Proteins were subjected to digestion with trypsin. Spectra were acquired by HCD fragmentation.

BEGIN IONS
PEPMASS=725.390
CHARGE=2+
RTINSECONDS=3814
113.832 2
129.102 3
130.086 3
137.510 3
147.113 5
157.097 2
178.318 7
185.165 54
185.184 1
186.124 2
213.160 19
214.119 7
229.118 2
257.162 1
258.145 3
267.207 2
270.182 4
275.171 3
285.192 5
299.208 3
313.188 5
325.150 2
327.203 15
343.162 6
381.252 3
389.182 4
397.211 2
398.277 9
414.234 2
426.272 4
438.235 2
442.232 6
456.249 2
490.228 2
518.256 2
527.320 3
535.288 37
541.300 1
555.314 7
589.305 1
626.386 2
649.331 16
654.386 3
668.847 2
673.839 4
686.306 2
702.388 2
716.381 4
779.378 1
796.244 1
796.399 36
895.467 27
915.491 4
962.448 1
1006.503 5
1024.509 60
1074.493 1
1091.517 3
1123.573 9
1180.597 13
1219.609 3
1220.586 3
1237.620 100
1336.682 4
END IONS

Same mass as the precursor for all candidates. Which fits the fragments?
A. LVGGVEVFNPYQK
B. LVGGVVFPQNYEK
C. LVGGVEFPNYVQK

The answer is LVGGVEVFNPYQK, option A. Matching the b and y ions to the spectrum gives 20 for A, 11 for B and 15 for C.

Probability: 99%
Peaks accounted for:
  1237.620 y11
  1024.509 y8
  185.165 a2
  535.288 y4
  796.399 y6
  895.467 y7
  213.160 b2
  649.331 y5
  327.203 b4
  1180.597 y10
  398.277 a5
  1123.573 y9
  214.119 int. VGG
  555.314 b6
  343.162 int. GGVE
  313.188 int. VGGV
  147.113 y1
  1006.503 y8-H2O
  270.182 b3
  389.182 int. PYQ
  426.272 b5
  915.491 b9
  1336.682 y12
  716.381 precursor-H2O^2
  275.171 y2
  299.208 a4
  1220.586 y11-NH3
  258.145 y2-NH3
  527.320 a6
  129.102 y1-H2O
  1219.609 y11-H2O
  654.386 b7
  130.086 y1-NH3
  668.847 y12^2
  157.097 int. VG
  438.235 y3
  490.228 int. EVFN
  518.256 y4-NH3
  626.386 a7
  229.118 int. VE
  257.162 y2-H2O
  779.378 y6-NH3